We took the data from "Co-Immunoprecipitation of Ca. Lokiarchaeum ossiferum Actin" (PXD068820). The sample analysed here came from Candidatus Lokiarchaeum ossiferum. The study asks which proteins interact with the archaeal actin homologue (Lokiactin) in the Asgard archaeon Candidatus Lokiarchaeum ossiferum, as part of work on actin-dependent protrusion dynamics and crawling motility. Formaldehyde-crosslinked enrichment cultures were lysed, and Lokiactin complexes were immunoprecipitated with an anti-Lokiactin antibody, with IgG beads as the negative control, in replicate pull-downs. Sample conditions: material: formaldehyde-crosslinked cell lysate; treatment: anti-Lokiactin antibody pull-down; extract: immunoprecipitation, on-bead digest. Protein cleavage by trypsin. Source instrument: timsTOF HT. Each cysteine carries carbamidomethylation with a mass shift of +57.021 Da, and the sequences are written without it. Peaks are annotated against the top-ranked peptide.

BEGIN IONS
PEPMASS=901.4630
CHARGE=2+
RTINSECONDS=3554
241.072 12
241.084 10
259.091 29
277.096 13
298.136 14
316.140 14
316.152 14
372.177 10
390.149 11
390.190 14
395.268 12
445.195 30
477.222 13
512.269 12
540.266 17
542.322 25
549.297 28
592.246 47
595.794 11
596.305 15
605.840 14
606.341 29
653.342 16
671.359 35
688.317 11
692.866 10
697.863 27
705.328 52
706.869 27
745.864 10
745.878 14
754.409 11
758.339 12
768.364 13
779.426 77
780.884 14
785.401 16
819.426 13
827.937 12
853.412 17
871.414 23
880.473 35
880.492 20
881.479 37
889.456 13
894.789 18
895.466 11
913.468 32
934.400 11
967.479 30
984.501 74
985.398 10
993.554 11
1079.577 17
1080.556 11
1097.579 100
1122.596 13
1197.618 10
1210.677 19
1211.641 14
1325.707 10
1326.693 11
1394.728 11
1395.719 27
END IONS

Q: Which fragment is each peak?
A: 390.190 y3 +LEE; 477.222 y4 +S; 592.246 y5 +D; 705.328 y6 +L; 889.456 y8 +AL; 542.322 b5; 671.359 b6 +E; 785.401 b7 +N; 913.468 b8 +Q; 984.501 b9 +A; 1097.579 b10 +L; 1210.677 b11 +L; 1325.707 b12 +D; 259.091 y2-H2O; 372.177 y3-H2O; 395.268 b4-H2O; 653.342 b6-H2O; 768.364 b7-NH3; 895.466 b8-H2O; 967.479 b9-NH3; 1079.577 b10-H2O; 1080.556 b10-NH3; 1394.728 b13-H2O; 1395.719 b13-NH3; 316.152 internal SVE; 445.195 internal SVEE

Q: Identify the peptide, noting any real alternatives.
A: {"LLSVEENQALLDSLEE": "99%"}